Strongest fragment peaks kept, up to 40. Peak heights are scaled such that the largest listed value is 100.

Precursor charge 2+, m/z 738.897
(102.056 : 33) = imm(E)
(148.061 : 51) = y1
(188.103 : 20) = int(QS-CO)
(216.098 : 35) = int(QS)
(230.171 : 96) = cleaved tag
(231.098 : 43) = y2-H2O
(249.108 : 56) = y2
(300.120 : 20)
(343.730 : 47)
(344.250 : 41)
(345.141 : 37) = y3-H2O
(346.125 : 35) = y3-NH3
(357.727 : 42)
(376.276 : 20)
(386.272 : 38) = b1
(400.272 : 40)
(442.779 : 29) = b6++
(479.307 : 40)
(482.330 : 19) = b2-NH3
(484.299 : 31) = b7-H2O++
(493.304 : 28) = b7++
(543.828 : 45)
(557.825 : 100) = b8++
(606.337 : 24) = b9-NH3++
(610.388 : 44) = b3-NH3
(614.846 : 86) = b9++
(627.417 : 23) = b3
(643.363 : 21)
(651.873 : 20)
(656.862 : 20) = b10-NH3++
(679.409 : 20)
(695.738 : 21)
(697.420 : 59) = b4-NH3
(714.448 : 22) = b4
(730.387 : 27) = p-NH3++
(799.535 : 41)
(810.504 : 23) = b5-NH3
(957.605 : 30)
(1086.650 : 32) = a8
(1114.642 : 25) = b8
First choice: (tmt)-RLQSIGTENTE [confident, 99%]
Formula: C58[13C]4H106N17[15N]O23
Share of listed intensity explained: 70%
Backbone bonds with an ion: 8 of 10
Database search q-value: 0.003
Observed mass: 1475.779 Da

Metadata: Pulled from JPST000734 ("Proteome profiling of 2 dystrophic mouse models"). Sampled organism(s): Mus musculus. Sample details: strain: C57BL/6 background; material: tibialis anterior muscle; health: mixed: healthy and Duchenne muscular dystrophy models; time: 16 weeks of age; multiplexed genotypes: wild type, mdx, mdx52 (3 mice each); fraction: IEF fraction 61. The protease used was trypsin. Acquired on Q Exactive with HCD.